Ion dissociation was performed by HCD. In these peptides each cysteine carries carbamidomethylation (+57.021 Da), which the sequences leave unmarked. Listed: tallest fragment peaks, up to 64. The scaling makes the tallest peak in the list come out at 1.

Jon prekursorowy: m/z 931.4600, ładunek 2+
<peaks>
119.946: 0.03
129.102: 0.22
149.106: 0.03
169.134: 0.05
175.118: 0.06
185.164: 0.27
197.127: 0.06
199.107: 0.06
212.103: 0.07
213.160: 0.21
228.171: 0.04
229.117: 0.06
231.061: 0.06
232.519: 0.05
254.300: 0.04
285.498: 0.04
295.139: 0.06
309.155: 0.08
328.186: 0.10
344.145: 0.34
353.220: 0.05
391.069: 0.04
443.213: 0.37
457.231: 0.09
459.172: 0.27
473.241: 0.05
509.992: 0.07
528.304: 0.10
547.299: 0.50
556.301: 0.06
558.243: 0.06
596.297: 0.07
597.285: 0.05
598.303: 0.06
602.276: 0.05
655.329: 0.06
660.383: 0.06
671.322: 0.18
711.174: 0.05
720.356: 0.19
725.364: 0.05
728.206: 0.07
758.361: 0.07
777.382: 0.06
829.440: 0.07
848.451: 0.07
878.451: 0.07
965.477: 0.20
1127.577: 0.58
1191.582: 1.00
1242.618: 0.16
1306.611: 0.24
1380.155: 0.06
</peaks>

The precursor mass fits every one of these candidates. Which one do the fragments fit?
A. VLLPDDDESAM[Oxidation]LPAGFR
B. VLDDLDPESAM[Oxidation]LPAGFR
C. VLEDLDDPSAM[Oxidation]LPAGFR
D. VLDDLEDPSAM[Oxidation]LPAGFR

Best fit: B
Ion matches (b and y): 6 for A, 13 for B, 7 for C and 10 for D.

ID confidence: probable, 90%
Annotation: 175.118 (y1) | 185.164 (a2) | 213.160 (b2) | 229.117 (LD internal) | 231.061 (DD internal) | 328.186 (b3) | 344.145 (LDD internal) | 443.213 (b4) | 457.231 (LDDL internal) | 459.172 (DDLD internal) | 528.304 (a5) | 547.299 (y5) | 556.301 (b5) | 596.297 (y11 2+) | 660.383 (y6) | 671.322 (b6) | 878.451 (y8) | 965.477 (y9) | 1127.577 (y11-CH4SO) | 1191.582 (y11) | 1242.618 (y12-CH4SO) | 1306.611 (y12)